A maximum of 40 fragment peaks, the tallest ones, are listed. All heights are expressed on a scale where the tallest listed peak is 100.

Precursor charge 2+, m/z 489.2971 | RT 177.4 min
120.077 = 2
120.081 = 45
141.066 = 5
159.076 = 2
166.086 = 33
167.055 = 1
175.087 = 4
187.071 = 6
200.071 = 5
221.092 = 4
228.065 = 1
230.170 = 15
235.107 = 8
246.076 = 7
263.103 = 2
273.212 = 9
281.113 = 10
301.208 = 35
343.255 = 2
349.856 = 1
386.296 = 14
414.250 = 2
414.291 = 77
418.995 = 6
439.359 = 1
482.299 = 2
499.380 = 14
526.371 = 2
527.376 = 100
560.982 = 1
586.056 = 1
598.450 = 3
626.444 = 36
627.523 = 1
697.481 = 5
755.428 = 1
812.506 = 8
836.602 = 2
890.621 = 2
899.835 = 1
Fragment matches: 120.081 (imm(F)), 159.076 (internal AD-28), 166.086 (y_1), 187.071 (internal AD), 230.170 (whole tag), 263.103 (y_2-18), 273.212 (a_1), 281.113 (y_2), 301.208 (b_1), 386.296 (a_2), 414.291 (b_2), 499.380 (a_3), 527.376 (b_3), 598.450 (a_4), 626.444 (b_4), 697.481 (b_5), 812.506 (b_6)
Call: (tmt)-ALLVADF
Probability: 0.98
Mods: a TMT 6/10/11-plex tag on the N-terminus | Formula: C44[13C]4H77N8[15N]O12 | Theoretical neutral mass: 976.5796 Da | Precursor mass error: +0.0 ppm | Cleavages seen: 6 of 6 | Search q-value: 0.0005 | Cleavage: one end was not made by the enzyme | Order taken from the database: none

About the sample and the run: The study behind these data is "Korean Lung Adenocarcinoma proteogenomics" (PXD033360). Taxonomy: Homo sapiens. Conditions of this sample: material: lung tissue; clinical group: never-smoker lung adenocarcinoma without EGFR or ALK alteration; extract: tryptic peptides, high-pH reversed-phase fraction, global proteome; fraction: 9. Proteins were digested with trypsin. MS/MS on Q Exactive, fragmentation by HCD.